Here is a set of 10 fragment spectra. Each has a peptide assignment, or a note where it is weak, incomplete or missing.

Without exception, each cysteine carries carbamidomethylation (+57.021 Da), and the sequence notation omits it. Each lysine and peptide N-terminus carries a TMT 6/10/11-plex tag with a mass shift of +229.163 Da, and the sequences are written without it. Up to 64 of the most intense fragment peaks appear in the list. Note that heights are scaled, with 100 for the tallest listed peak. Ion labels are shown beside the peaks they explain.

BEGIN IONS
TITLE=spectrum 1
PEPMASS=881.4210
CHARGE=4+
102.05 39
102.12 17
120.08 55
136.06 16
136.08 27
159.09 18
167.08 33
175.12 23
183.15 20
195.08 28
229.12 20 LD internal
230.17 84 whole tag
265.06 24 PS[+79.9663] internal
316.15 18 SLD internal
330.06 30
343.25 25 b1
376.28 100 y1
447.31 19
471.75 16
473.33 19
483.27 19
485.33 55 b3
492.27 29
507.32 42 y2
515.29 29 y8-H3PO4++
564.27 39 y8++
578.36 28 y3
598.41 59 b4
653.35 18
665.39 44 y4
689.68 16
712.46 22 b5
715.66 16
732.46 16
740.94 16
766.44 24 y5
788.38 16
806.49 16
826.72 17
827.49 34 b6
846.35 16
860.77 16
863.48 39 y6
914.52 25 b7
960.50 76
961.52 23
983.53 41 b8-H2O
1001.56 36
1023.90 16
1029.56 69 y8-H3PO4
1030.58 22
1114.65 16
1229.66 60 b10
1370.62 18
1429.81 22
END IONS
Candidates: {"LAALNDSSLDLSMDSDNSMSVPS[+79.9663]PTSAMK": 0.99}
Mods: phosphorylation on S23
Molecular formula: C137[13C]8H243N34[15N]2O56PS3
Calculated mass: 3521.6382 Da
Bond coverage: 14 of 28
Protein: Poly(A) polymerase (Papola, A0A8I6A6U9)

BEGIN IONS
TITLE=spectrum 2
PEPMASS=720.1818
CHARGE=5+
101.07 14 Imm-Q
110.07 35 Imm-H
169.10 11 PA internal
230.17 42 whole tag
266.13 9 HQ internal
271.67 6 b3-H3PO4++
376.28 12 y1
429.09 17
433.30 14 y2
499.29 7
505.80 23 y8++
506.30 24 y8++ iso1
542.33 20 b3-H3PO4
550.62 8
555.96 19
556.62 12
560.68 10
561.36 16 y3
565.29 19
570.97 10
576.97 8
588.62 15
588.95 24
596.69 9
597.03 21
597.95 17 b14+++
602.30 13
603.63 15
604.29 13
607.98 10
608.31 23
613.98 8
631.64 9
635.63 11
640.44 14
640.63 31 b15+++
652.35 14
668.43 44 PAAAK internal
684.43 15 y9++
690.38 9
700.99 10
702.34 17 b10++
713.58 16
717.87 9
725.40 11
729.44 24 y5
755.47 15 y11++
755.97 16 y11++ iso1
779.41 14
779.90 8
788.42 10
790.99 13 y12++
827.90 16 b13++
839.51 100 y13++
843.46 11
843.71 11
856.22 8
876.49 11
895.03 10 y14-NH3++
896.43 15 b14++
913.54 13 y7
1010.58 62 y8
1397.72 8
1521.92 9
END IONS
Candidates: {"RSS[+79.9663]PSNRPPDGHGHQPAAAKPPSPAQGK": 0.80, "RS[+79.9663]SPSNRPPDGHGHQPAAAKPPSPAQGK": 0.15}
Protein: E3 ubiquitin-protein ligase ZFP91 (Zfp91, F1MAJ8)

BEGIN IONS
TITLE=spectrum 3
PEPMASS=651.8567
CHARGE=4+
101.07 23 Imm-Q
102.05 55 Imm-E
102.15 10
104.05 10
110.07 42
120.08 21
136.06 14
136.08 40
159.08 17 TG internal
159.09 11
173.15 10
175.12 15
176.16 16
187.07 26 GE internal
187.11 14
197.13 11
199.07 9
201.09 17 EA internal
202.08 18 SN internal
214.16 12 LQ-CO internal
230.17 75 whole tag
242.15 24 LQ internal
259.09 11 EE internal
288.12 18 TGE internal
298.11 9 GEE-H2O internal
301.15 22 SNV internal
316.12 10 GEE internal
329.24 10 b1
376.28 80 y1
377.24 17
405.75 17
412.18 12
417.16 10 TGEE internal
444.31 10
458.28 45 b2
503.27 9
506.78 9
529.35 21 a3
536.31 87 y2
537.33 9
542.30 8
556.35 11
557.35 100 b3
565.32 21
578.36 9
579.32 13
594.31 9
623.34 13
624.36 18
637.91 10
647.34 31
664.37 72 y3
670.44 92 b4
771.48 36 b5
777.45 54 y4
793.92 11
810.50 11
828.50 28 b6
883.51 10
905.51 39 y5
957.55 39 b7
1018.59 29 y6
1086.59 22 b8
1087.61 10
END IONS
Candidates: {"VEVITGEEAESNVLQIQCK": 0.99}
Mods: only the fixed ones
Molecular formula: C106[13C]8H192N26[15N]2O38S
Calculated mass: 2603.3882 Da
Bond coverage: 14 of 18

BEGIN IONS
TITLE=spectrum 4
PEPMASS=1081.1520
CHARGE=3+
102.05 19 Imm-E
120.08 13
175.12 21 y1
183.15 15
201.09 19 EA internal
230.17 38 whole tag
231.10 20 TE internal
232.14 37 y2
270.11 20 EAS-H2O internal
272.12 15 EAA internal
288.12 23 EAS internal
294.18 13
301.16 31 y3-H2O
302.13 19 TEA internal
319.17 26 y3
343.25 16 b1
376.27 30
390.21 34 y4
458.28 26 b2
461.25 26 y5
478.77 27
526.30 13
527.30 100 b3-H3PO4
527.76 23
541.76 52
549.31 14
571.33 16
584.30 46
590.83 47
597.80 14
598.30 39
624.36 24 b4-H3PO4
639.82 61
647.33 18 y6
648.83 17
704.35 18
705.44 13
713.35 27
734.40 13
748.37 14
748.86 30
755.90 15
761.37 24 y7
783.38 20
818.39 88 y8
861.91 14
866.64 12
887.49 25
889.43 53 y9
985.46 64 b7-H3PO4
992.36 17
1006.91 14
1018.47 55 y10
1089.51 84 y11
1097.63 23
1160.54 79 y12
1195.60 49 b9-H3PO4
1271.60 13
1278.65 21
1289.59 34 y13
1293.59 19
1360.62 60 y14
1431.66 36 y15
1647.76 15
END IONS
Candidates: {"LDS[+79.9663]PPPS[+79.9663]PITEASEAAEAAEAGNWAASGR": 0.99}
Mods: phosphorylation on S3 and phosphorylation on S7
Molecular formula: C129[13C]4H208N35[15N]O54P2
Calculated mass: 3240.4216 Da
Bond coverage: 17 of 28
Protein: Tankyrase 1 binding protein 1 (Tnks1bp1, D3ZF26)

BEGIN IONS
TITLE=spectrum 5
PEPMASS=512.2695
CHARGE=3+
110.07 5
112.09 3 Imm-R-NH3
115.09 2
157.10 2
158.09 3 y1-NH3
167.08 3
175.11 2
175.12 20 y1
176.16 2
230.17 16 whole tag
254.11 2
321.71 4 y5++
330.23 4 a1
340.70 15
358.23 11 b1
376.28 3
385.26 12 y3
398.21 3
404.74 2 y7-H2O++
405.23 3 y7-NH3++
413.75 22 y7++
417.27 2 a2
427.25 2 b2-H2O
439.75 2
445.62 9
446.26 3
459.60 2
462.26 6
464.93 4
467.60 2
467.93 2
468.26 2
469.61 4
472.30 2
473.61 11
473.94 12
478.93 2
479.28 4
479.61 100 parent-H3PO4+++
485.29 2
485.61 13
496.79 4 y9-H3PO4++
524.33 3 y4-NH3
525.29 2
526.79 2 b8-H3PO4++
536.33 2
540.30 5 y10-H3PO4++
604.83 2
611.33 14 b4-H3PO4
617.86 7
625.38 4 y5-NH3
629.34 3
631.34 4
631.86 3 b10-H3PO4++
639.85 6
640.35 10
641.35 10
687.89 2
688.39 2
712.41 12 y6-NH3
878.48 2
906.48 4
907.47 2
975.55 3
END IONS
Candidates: {"QSPS[+79.9663]PSTRPIR": 0.85, "QS[+79.9663]PSPSTRPIR": 0.10, "QSPSPS[+79.9663]TRPIR": 0.05}
Mods: phosphorylation on S4
Molecular formula: C59[13C]4H109N19[15N]O22P
Calculated mass: 1533.7867 Da
Bond coverage: 5 of 10
Protein: Serine and arginine repetitive matrix 1 (Srrm1, F7FND9)

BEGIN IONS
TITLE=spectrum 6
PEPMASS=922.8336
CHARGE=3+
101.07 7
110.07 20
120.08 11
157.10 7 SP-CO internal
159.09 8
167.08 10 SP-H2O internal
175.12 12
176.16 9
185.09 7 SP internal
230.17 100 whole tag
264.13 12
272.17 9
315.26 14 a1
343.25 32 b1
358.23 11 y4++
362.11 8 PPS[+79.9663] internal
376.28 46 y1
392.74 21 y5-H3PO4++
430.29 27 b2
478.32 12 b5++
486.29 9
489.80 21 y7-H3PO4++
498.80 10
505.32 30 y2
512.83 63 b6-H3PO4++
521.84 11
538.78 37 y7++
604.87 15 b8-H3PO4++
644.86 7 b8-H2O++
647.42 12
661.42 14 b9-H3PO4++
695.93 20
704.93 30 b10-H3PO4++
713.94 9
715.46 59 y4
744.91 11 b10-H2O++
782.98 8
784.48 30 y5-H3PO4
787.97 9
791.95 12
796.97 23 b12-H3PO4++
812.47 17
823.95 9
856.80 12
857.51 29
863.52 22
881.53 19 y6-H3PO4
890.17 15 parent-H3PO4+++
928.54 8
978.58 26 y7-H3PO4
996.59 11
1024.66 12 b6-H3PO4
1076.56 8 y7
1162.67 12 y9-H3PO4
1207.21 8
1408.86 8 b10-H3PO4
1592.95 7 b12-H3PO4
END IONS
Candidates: {"LSPAKS[+79.9663]PSLSPSPPS[+79.9663]PIEK": 0.90, "LSPAKSPS[+79.9663]LSPSPPS[+79.9663]PIEK": 0.10}
Mods: phosphorylation on S6 and phosphorylation on S15
Molecular formula: C110[13C]12H205N24[15N]3O40P2
Calculated mass: 2765.4626 Da
Bond coverage: 7 of 18
Protein: Microtubule-associated protein 1B (Map1b, P15205)

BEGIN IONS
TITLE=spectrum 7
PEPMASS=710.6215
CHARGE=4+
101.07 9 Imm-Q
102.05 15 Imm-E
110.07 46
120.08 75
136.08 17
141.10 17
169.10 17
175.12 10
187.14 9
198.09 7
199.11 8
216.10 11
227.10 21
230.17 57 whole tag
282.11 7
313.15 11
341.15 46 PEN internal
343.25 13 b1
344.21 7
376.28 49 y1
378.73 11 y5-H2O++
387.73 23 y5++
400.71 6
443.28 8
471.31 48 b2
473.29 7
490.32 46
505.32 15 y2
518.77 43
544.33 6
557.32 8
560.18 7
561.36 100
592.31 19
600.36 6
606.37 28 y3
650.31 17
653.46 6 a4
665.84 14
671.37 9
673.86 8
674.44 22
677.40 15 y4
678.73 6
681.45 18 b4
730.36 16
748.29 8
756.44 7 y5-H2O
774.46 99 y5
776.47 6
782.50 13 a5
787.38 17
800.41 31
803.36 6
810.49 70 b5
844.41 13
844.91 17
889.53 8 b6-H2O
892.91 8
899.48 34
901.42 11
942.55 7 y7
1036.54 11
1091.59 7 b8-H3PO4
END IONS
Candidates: {"IQPLEPDS[+79.9663]PTGLPENPAPATEK": 0.95}
Mods: phosphorylation on S8
Molecular formula: C117[13C]8H202N27[15N]2O43P
Calculated mass: 2838.4458 Da
Bond coverage: 10 of 21
Protein: Zinc finger and BTB domain containing 21 (Zbtb21, A0A8I5ZPL5)

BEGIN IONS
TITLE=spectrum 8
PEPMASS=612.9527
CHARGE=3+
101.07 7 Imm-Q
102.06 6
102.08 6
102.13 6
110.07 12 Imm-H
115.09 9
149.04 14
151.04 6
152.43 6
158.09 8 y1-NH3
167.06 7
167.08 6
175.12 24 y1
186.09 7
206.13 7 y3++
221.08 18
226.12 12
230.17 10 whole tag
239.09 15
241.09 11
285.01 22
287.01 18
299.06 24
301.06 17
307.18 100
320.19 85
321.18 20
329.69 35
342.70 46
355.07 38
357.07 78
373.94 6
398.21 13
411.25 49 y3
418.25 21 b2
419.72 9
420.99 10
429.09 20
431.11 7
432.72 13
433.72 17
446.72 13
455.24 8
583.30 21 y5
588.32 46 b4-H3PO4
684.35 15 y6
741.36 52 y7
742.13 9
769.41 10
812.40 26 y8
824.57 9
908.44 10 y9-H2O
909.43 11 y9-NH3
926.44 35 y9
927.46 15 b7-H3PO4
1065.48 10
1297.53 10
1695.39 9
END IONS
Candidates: {"TSTS[+79.9663]PQNAGTGDHVR": 0.85, "TST[+79.9663]SPQNAGTGDHVR": 0.10}
Mods: phosphorylation on S4
Molecular formula: C68[13C]4H119N23[15N]O30P
Calculated mass: 1835.8366 Da
Bond coverage: 8 of 14
Protein: Germinal-center associated nuclear protein (Mcm3ap, A6JKD0)

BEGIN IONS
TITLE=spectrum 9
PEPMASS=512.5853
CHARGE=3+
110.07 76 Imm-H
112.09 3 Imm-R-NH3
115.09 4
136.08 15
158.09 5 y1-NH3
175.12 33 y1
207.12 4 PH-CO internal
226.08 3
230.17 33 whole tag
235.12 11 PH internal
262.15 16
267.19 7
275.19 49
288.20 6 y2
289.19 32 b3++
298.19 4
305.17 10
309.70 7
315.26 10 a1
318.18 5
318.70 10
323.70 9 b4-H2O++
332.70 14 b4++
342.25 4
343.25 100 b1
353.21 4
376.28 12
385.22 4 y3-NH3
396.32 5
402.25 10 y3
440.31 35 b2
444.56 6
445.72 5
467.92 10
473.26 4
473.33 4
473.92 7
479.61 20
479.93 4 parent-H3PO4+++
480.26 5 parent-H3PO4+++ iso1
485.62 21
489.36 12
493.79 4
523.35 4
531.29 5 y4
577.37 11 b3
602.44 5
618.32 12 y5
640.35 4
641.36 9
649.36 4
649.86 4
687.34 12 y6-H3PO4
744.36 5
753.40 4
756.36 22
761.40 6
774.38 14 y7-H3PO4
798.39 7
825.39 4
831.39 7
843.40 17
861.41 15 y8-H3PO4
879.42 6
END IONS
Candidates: {"IPHSSS[+79.9663]SENIR": 0.75, "IPHSS[+79.9663]SSENIR": 0.15}
Protein: protein-serine/threonine phosphatase (Ssh2, A0ABK0L091)

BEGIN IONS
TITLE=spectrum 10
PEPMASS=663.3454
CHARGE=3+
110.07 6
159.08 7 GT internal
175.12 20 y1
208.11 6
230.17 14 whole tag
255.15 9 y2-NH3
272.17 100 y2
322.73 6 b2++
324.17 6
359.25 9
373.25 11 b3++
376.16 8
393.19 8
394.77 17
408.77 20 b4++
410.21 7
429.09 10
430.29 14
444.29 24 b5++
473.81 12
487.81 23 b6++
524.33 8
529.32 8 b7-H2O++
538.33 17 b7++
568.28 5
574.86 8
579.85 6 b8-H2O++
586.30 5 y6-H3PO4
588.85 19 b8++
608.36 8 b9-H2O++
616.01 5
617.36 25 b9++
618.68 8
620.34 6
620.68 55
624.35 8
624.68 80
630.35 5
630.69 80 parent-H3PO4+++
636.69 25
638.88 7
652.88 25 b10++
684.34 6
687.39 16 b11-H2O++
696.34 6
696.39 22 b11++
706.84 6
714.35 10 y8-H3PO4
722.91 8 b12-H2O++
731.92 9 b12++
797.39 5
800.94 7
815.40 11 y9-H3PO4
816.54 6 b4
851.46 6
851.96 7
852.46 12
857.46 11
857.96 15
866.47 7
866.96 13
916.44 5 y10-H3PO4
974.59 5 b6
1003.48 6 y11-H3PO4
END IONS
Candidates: {"KGTAASTTGASASS[+79.9663]PR": 0.85, "KGTAASTTGAS[+79.9663]ASSPR": 0.05}
Mods: phosphorylation on S14
Molecular formula: C73[13C]8H141N22[15N]2O31P
Calculated mass: 1987.0141 Da
Bond coverage: 13 of 15

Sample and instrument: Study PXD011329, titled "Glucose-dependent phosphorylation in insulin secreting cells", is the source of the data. The sample comes from Rattus norvegicus. Peptides were produced with trypsin as the protease. The mass spectrometer was LTQ Orbitrap Elite.